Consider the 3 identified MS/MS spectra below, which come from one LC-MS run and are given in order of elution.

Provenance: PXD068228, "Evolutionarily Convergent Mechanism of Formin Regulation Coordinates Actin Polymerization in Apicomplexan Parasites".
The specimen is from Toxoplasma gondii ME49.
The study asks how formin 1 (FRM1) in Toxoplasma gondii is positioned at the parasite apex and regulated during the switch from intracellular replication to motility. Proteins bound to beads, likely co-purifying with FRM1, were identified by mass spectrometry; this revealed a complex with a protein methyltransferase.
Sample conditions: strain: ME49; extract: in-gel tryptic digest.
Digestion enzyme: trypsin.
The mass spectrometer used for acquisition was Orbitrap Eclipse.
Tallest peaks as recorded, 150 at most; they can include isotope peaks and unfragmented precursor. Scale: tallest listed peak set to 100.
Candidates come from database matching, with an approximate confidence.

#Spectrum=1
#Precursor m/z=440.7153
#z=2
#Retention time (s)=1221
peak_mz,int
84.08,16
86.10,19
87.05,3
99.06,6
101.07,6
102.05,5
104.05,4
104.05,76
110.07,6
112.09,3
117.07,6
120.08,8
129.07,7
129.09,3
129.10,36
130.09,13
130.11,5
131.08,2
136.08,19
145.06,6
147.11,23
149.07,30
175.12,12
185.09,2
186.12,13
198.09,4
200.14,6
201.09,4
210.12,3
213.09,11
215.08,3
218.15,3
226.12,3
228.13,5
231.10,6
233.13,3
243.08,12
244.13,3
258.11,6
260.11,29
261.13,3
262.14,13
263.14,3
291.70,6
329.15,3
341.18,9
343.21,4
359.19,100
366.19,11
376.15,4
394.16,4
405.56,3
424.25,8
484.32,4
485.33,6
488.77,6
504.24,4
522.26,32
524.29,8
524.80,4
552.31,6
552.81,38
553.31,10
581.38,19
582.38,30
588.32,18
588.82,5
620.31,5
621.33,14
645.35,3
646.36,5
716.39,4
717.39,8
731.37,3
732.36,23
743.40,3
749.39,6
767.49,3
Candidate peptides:
1) MQVYPDK - 99%
Molecular formula: C39H61N9O12S
Error: +0.0 ppm
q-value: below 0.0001
Assigned peaks: 84.08 (imm K-NH3), 101.07 (imm Q), 104.05 (imm M), 129.10 (y1-H2O), 130.09 (y1-NH3), 130.11 (y1-H2O iso1), 136.08 (imm Y), 147.11 (y1), 185.09 (int(PD-CO)), 200.14 (int(QV-CO)), 213.09 (int(PD)), 228.13 (int(QV)), 243.08 (b2-NH3), 244.13 (y2-H2O), 260.11 (b2), 261.13 (int(YP)), 262.14 (y2), 263.14 (int(VY)), 341.18 (y3-H2O), 359.19 (y3), 366.19 (y6-H2O^2+), 376.15 (int(YPD)), 504.24 (y4-H2O), 522.26 (y4), 621.33 (y5), 731.37 (y6-H2O), 732.36 (y6-NH3), 749.39 (y6)

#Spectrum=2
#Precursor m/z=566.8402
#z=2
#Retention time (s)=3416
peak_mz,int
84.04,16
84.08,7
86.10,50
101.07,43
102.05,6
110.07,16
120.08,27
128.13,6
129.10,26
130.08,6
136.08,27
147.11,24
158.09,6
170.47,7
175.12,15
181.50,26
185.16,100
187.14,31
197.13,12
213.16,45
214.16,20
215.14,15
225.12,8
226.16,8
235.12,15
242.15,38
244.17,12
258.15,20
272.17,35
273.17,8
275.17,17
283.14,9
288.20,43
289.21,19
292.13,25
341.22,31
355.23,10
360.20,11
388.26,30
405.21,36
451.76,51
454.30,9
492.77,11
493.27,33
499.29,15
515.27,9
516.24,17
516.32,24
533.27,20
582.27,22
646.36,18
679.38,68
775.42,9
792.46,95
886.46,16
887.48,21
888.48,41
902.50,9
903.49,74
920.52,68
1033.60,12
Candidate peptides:
1) VLQLYQIQK - 99%
Molecular formula: C53H89N13O14
Error: +0.6 ppm
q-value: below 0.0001
Assigned peaks: 84.04 (imm Q-NH3), 84.08 (imm K-NH3), 86.10 (imm L/I), 101.07 (imm Q), 129.10 (y1-H2O), 130.08 (y1-NH3), 136.08 (imm Y), 147.11 (y1), 185.16 (a2), 213.16 (b2), 214.16 (int(LQ-CO)), 242.15 (int(LQ)), 258.15 (y2-NH3), 275.17 (y2), 292.13 (int(YQ)), 341.22 (b3), 355.23 (int(LQL)), 388.26 (y3), 405.21 (int(QLY)), 454.30 (b4), 499.29 (y4-NH3), 516.32 (y4), 679.38 (y5), 792.46 (y6), 903.49 (y7-NH3), 920.52 (y7), 1033.60 (y8)

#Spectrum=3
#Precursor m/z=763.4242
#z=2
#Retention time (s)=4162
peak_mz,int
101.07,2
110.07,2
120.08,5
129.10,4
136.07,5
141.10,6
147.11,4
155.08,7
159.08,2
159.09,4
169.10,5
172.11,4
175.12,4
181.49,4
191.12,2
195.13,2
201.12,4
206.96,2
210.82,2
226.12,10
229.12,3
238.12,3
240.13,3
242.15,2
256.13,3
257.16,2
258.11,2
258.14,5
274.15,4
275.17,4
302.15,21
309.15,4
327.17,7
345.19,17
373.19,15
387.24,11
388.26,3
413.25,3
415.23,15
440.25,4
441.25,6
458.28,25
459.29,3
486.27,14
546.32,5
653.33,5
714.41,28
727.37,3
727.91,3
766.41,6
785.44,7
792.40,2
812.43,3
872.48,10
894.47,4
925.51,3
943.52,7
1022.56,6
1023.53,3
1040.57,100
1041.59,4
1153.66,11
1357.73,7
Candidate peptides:
1) APGFLPASAPASALQK - 99%
Molecular formula: C70H112N18O20
Error: +2.5 ppm
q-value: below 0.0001
Assigned peaks: 101.07 (imm Q), 120.08 (imm F), 129.10 (y1-H2O), 141.10 (a2), 147.11 (y1), 155.08 (int(PG)), 159.08 (int(AS)), 169.10 (b2), 226.12 (b3), 238.12 (int(PAS-H2O)), 240.13 (int(APA)), 242.15 (int(LQ)), 256.13 (int(PAS)), 257.16 (y2-H2O), 258.14 (y2-NH3), 275.17 (y2), 302.15 (int(PGF)), 327.17 (int(PASA)), 345.19 (a4), 373.19 (b4), 388.26 (y3), 415.23 (int(PGFL)), 458.28 (a5), 459.29 (y4), 486.27 (b5), 546.32 (y5), 714.41 (y7), 727.91 (y15^2+), 785.44 (y8), 812.43 (b9), 872.48 (y9), 925.51 (y10-H2O), 943.52 (y10), 1022.56 (y11-H2O), 1040.57 (y11), 1153.66 (y12)